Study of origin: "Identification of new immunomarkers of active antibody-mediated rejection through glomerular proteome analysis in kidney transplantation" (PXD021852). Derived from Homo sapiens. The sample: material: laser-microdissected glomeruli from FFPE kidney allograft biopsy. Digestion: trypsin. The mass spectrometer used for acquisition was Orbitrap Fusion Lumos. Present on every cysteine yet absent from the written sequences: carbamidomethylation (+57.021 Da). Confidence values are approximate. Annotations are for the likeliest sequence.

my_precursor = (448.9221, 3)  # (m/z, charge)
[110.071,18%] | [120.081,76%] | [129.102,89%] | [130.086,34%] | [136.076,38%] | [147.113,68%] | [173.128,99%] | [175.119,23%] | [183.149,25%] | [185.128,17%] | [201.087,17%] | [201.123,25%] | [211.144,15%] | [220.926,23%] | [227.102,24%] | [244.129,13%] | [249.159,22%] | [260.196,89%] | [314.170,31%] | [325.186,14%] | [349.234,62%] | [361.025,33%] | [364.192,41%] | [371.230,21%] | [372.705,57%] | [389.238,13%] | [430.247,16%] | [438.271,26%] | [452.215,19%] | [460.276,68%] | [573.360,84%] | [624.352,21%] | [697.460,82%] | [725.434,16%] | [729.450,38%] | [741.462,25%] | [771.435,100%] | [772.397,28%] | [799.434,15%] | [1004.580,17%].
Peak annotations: 147.113 y1+ | 260.196 y2+ | 389.238 y3+ | 460.276 y4+ | 573.360 y5+ | 729.450 y7+ | 1004.580 y9+ | 624.352 y11++ | 772.397 b7+ | 129.102 y1-H2O+ | 130.086 y1-NH3+ | 371.230 y3-H2O+ | 314.170 int IAE | 120.081 imm(F)
Putative IDs:
  PDKFQGVIAELK	99%
Molecular formula: C62H101N15O18 | Intensity explained: 44% | Backbone bonds with an ion: 8 of 11 | From protein: Collagen alpha-1(XVIII) chain (COL18A1, P39060) | Organism: Homo sapiens